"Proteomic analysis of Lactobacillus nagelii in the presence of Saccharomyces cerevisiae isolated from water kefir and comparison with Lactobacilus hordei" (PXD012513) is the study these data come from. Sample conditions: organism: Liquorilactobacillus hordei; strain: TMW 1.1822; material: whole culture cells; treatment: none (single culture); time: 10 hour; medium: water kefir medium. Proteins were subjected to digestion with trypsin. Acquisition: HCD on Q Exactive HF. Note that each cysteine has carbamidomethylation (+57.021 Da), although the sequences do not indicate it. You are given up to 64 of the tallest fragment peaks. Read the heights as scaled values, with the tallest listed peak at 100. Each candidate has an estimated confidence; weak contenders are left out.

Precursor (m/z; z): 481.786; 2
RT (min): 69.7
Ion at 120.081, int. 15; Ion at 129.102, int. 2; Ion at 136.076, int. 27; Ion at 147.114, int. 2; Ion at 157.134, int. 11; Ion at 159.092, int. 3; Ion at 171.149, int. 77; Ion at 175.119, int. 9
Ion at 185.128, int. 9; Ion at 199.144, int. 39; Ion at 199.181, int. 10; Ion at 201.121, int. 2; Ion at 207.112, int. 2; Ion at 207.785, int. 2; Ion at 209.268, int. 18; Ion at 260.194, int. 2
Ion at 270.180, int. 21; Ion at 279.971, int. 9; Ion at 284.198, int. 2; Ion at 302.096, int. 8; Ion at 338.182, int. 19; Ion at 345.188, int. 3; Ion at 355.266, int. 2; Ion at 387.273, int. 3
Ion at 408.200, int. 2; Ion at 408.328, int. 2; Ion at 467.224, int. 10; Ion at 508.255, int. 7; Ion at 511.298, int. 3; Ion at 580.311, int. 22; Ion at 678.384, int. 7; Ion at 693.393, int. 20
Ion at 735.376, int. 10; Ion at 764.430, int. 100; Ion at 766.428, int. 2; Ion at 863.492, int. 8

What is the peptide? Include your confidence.
VVALIEYR (99%)

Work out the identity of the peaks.
imm. Y: 136.076
internal-AL-CO: 157.134
a2: 171.149
y1: 175.119
internal-AL: 185.128
b2: 199.144
b3: 270.180
internal-VAL: 284.198
y2: 338.182
y3: 467.224
y4: 580.311
y5: 693.393
y6: 764.430
y7: 863.492

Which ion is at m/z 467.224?
m/z 467.224 is due to y3, that is, the last 3 residues (EYR), charge 1+.

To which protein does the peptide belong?
Citrate lyase alpha chain (BSQ50_03230, A0A3S6QZP4, Liquorilactobacillus nagelii), residues 492 to 499 (not unique: other genes encoding it, 1).

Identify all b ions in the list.
b2 and b3.

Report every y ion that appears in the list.
y1, y2, y3, y4, y5, y6 and y7.